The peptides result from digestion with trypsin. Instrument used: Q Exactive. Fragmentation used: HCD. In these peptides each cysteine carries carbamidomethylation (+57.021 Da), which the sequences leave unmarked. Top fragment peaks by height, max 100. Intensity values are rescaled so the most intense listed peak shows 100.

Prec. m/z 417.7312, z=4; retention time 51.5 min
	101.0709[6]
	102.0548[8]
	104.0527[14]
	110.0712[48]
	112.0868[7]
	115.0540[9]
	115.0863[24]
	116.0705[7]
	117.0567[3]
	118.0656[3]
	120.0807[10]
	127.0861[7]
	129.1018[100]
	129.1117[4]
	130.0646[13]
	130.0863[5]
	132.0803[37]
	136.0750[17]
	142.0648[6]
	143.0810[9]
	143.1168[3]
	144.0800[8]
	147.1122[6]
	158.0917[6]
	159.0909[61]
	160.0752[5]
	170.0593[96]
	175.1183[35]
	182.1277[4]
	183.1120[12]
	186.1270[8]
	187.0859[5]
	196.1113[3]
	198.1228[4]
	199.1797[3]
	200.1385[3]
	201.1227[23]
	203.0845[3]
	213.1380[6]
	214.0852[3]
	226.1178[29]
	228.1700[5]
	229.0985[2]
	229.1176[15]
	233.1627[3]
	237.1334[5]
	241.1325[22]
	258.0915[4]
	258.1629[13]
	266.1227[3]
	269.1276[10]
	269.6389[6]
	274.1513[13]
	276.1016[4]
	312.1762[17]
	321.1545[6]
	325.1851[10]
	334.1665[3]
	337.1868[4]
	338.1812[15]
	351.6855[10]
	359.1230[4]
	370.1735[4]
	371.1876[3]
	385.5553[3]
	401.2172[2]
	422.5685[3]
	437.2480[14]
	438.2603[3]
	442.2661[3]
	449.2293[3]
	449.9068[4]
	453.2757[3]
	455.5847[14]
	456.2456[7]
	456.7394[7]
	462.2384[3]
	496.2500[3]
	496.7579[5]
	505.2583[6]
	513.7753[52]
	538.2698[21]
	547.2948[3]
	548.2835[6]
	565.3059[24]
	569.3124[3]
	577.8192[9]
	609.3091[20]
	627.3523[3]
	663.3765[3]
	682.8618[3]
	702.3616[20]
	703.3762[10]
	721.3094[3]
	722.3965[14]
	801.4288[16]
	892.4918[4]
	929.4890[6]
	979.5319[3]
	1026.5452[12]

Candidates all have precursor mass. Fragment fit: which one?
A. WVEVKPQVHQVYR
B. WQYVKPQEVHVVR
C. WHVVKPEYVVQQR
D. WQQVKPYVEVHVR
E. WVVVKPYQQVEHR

Candidate A.

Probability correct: 0.99
Peaks accounted for:
175.1183: y1
338.1812: y2
437.2480: y3
565.3059: y4
702.3616: y5
351.6855: y5(2+)
801.4288: y6
401.2172: y6(2+)
929.4890: y7
1026.5452: y8
513.7753: y8(2+)
577.8192: y9(2+)
385.5553: y9(3+)
627.3523: y10(2+)
158.0917: y1-NH3
321.1545: y2-NH3
547.2948: y4-H2O
548.2835: y4-NH3
456.7394: y7-NH3(2+)
505.2583: y8-NH3(2+)
569.3124: y9-NH3(2+)
682.8618: y11-H2O(2+)
496.2500: b4-H2O
722.3965: b6-NH3
258.1629: a2
325.1851: int. PQV
453.2757: int. VKPQ
101.0709: Imm-Q
102.0548: Imm-E
110.0712: Imm-H
112.0868: Imm-R-NH3
129.1117: Imm-R
136.0750: Imm-Y
159.0909: Imm-W